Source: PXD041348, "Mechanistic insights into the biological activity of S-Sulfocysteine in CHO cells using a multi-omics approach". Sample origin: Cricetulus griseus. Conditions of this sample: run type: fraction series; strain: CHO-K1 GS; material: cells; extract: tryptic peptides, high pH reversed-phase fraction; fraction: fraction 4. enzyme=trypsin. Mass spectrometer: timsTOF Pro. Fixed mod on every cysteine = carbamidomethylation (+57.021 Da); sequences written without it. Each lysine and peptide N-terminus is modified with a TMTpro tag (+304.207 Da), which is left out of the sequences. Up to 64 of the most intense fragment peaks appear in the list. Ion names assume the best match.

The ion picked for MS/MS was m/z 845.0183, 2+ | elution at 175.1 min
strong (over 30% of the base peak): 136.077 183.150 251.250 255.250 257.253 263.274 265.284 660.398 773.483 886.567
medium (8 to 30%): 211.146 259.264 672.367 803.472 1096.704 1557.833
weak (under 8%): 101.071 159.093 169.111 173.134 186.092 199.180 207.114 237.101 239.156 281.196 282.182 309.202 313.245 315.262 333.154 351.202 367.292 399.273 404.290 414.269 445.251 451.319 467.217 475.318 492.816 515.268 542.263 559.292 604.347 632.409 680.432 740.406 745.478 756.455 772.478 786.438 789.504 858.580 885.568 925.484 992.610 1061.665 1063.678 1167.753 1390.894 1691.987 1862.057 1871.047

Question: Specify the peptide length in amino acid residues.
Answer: It contains 13 residues.

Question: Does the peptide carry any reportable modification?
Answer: None to report.

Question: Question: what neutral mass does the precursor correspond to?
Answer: Taking the proton mass 1.00728 off the m/z and then multiplying by 2 gives 1688.022 Da.

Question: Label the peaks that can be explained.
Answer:
101.071	Imm-Q
136.077	Imm-Y
282.182	internal PLA
475.318	b2
632.409	a4
660.398	b4
672.367	internal PLAYNL
756.455	b5-NH3
773.483	b5
786.438	y7-NH3
803.472	y7
886.567	b6
1096.704	b8
1167.753	b9

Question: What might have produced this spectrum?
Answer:
- VAGQLLPLAYNLL, firm, 99%

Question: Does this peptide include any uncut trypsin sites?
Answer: No missed sites.